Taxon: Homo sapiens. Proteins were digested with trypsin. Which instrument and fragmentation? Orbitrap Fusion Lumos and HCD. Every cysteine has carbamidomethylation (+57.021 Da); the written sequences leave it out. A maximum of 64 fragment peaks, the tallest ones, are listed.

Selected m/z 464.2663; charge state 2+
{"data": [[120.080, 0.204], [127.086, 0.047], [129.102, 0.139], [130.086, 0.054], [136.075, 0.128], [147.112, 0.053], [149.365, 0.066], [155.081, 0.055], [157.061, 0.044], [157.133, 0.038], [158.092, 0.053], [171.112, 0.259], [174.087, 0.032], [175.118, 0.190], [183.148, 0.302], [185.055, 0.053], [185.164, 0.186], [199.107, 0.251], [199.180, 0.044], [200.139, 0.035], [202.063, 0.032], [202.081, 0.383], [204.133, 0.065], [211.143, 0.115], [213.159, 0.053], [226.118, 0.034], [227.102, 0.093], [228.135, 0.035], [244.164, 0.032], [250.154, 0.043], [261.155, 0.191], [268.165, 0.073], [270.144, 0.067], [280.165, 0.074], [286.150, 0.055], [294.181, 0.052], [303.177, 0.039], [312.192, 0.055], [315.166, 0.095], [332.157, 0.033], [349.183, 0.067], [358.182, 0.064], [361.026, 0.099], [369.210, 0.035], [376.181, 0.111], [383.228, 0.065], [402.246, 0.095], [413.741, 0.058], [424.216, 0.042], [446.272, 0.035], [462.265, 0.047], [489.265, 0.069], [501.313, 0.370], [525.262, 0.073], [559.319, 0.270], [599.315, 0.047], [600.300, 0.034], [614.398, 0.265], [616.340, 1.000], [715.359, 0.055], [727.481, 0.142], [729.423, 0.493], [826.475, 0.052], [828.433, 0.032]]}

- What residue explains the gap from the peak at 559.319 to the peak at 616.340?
  The two peaks differ by 57.021; this matches glycine (G), residue mass 57.021.

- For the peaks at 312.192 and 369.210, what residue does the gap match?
  Difference 57.018, in line with glycine (G) (residue mass 57.021).

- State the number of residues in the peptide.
  Residues: 9.

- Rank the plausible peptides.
  1. TPLGPLSSR (confidence 99%)

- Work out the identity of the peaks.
  int(GP-CO)	127.086
int(GP)	155.081
y1-NH3	158.092
a2	171.112
y1	175.118
int(PL-CO)	183.148
b2	199.107
int(PL)	211.143
int(PLG)	268.165
y5^2	280.165
b3-H2O	294.181
b3	312.192
y3-NH3	332.157
y3	349.183
b4	369.210
y8^2	413.741
y4	462.265
y5	559.319
y6-NH3	599.315
y6	616.340
y7	729.423
y8	826.475

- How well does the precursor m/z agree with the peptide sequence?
  The expected m/z is 464.2665, making the error -0.5 ppm.

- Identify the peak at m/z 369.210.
  The annotation at m/z 369.210 is b4, which stands for the first 4 residues (TPLG), charge 1+.

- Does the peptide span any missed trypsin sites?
  No missed sites.

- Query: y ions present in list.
  y1, y3, y4, y5, y6, y7 and y8.